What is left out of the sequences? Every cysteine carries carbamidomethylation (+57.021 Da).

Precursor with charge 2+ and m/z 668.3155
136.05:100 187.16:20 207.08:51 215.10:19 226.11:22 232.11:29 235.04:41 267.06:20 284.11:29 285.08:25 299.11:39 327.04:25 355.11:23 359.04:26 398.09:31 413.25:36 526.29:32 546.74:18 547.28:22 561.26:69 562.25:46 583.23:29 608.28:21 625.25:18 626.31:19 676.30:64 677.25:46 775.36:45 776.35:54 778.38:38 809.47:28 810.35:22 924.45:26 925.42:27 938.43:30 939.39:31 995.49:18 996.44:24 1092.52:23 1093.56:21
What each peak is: {"136.05": "Y immonium", "207.08": "a(2)", "215.10": "y(2)-NH3", "232.11": "y(2)", "235.04": "b(2)", "398.09": "b(3)", "561.26": "y(5) or b(4)", "676.30": "y(6)", "775.36": "y(7)", "938.43": "y(8)"}
Peptide call: AYYYVDSIEGR (0.99)
Monoisotopic mass: 1334.6143 Da | Precursor error: +1.6 ppm | Backbone bonds with an ion: 5 of 10

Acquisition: The sample under study is from Trichodesmium erythraeum IMS101. The peptides come from proteins digested with trypsin. Instrument: Orbitrap Fusion. Fragments were measured at unit resolution, so match them within 0.5 m/z.